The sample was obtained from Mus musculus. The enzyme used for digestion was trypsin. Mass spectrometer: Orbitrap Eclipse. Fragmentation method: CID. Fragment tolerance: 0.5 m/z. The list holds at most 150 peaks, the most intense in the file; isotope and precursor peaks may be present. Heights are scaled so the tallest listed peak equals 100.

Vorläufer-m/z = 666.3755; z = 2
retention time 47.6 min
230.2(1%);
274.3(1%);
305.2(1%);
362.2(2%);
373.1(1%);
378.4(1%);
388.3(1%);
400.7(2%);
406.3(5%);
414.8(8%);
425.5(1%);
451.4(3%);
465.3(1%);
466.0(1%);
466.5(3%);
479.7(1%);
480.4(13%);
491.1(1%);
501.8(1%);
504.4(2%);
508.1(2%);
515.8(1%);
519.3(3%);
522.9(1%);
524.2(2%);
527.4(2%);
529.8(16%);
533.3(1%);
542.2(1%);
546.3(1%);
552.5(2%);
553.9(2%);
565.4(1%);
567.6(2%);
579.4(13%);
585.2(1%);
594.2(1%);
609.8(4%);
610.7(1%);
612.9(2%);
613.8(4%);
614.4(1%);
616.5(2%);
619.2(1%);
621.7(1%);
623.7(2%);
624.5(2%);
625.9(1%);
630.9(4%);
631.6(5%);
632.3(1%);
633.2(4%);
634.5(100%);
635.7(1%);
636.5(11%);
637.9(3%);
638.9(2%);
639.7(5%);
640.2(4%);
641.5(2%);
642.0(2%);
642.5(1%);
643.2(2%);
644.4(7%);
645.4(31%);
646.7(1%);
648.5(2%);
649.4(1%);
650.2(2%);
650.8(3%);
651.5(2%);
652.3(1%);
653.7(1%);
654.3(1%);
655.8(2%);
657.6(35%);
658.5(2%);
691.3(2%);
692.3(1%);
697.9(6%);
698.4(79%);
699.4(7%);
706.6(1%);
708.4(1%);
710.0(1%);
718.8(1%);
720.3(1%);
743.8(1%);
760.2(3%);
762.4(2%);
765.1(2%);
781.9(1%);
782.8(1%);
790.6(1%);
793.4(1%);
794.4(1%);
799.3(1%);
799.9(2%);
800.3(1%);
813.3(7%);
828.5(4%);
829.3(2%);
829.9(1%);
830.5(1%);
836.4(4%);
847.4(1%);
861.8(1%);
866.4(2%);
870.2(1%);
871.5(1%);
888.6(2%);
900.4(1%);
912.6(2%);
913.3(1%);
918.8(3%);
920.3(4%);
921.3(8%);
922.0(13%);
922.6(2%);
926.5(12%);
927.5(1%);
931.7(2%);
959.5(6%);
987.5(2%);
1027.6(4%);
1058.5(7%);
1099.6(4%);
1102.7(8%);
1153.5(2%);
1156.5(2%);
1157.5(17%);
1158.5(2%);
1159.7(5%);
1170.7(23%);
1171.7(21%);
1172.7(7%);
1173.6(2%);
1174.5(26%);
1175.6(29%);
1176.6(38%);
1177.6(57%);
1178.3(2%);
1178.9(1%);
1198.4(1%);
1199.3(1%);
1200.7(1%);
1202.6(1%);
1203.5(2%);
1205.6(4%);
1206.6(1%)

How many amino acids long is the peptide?
9 residues in total.

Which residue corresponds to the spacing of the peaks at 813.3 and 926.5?
Difference 113.2, in line with leucine or isoleucine (L/I) (residue mass 113.1).

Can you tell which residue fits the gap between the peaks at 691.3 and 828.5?
Observed 137.2, residue mass 137.1, matched to histidine (H).

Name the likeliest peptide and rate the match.
[TMTpro]-TLDGHMVVR 0.99

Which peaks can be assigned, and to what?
[(406.3, "b1"), (414.8, "b5++"), (480.4, "b6++"), (519.3, "b2"), (529.8, "b7++"), (579.4, "b8++"), (634.5, "b3"), (657.6, "parent-H2O++"), (691.3, "b4"), (692.3, "b4 isotope"), (698.4, "y6"), (699.4, "y6 isotope"), (813.3, "y7"), (828.5, "b5"), (926.5, "y8"), (927.5, "y8 isotope"), (959.5, "b6"), (1058.5, "b7"), (1157.5, "b8"), (1158.5, "b8 isotope")]

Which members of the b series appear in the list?
b1, b2, b3, b4, b5, b6, b7 and b8.

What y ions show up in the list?
y6, y7 and y8.